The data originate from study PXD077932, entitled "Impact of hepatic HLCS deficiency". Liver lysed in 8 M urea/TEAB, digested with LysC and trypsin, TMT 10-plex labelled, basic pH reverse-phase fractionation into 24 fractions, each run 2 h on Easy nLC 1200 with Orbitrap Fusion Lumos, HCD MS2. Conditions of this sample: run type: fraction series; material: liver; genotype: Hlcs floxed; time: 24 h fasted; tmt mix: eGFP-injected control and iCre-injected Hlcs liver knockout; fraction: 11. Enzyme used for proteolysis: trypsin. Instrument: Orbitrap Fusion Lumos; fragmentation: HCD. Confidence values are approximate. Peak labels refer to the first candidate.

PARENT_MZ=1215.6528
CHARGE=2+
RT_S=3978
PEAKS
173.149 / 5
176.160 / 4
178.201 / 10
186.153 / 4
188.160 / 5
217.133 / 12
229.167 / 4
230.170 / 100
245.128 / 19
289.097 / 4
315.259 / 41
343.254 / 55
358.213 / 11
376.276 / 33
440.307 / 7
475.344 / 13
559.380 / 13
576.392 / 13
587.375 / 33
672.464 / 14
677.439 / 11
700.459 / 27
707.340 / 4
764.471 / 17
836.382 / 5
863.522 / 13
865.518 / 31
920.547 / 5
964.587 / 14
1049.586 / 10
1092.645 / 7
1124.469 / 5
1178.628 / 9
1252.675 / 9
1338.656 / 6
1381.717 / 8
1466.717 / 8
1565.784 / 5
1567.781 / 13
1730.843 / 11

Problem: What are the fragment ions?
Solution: y1 +K[+229.1629] (376.28) | y2 +V (475.34) | y3 +T (576.39) | y4 +T (677.44) | y5 +S (764.47) | y6 +T (865.52) | y7 +V (964.59) | y8 +Q (1092.65) | y9 +C[+57.0215] (1252.68) | y10 +E (1381.72) | y12 +GE (1567.78) | y13 +Y (1730.84) | b1 +[+229.1629]-L (343.25) | b2 +P (440.31) | b3 +F (587.38) | b4 +I (700.46) | b5 +Y (863.52) | b6 +G (920.55) | b7 +E (1049.59) | b8 +E (1178.63) | b9 +C[+57.0215] (1338.66) | b10 +Q (1466.72) | b11 +V (1565.78) | a1 (315.26) | a3 (559.38) | a4 (672.46) | int PF-CO (217.13) | int PF (245.13) | int C[+57.0215]Q (289.10) | int PFI (358.21) | int PFIYGE (707.34) | intact tag (230.17)

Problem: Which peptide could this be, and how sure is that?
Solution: [+229.1629]-LPFIYGEEC[+57.0215]QVTSTTVK[+229.1629] 99%

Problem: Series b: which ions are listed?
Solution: b1, b2, b3, b4, b5, b6, b7, b8, b9, b10 and b11.